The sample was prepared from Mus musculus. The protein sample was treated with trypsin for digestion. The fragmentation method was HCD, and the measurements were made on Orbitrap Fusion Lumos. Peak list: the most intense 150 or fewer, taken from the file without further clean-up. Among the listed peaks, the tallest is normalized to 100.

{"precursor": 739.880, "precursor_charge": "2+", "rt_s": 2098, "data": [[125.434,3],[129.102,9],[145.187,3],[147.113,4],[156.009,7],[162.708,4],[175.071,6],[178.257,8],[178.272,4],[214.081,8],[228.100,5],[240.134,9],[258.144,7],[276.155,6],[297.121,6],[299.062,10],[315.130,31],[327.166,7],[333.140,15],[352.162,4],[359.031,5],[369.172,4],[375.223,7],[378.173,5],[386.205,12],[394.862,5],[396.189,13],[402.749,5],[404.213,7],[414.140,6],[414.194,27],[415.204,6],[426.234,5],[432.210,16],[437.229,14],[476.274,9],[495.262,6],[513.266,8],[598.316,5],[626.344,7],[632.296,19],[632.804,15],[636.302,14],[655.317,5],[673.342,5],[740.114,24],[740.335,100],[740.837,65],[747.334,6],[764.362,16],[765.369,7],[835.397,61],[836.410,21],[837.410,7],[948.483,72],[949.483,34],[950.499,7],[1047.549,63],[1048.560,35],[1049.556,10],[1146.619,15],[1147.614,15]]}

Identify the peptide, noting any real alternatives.
SSGTVVLAQC(cam)TVEK - 99%

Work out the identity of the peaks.
y1 147.113
y2 276.155
y3 375.223
y4 476.274
y5 636.302
y6 764.362
y7 835.397
y8 948.483
y9 1047.549
y10 1146.619
b2 175.071
b4 333.140
b5 432.210
y1-18 129.102
y2-18 258.144
y6-17 747.334
b3-18 214.081
b4-18 315.130
b5-18 414.194
b6-18 513.266
a5 404.213
y6 M+1 765.369
y8 M+1 949.483
y9 M+1 1048.560
y9 M+2 1049.556
y10 M+1 1147.614